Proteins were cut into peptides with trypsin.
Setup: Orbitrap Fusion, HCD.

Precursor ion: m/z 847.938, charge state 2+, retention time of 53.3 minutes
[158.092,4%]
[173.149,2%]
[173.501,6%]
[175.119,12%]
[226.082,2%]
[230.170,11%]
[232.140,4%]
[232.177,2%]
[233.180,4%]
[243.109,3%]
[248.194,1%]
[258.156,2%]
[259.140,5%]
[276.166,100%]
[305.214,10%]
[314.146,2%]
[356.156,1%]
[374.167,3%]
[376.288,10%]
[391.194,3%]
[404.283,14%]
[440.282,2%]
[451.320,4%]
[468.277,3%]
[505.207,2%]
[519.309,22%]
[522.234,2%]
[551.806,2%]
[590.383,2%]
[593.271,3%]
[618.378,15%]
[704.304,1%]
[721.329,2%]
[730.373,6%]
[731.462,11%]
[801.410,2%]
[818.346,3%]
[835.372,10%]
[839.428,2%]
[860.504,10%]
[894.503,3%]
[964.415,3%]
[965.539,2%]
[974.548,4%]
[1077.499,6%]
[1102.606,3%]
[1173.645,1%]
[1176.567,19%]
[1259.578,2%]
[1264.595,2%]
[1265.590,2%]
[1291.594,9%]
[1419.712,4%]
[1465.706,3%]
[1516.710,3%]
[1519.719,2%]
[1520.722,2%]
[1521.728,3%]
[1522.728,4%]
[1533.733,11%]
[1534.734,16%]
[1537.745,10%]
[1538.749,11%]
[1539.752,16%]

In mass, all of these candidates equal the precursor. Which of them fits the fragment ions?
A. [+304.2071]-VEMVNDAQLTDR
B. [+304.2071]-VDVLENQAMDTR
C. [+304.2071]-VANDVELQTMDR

Answer: B

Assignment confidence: 0.99
Fragment matches: 175.119 y1, 276.166 y2, 391.194 y3, 522.234 y4, 593.271 y5, 721.329 y6, 835.372 y7, 964.415 y8, 1077.499 y9, 1176.567 y10, 1291.594 y11, 404.283 b1, 519.309 b2, 618.378 b3, 731.462 b4, 860.504 b5, 974.548 b6, 1102.606 b7, 1173.645 b8, 1419.712 b10, 158.092 y1-NH3, 258.156 y2-H2O, 259.140 y2-NH3, 374.167 y3-NH3, 505.207 y4-NH3, 704.304 y6-NH3, 818.346 y7-NH3, 376.288 a1, 590.383 a3, 839.428 precursor-NH3++, 243.109 NQ internal, 314.146 NQA internal, 305.214 intact tag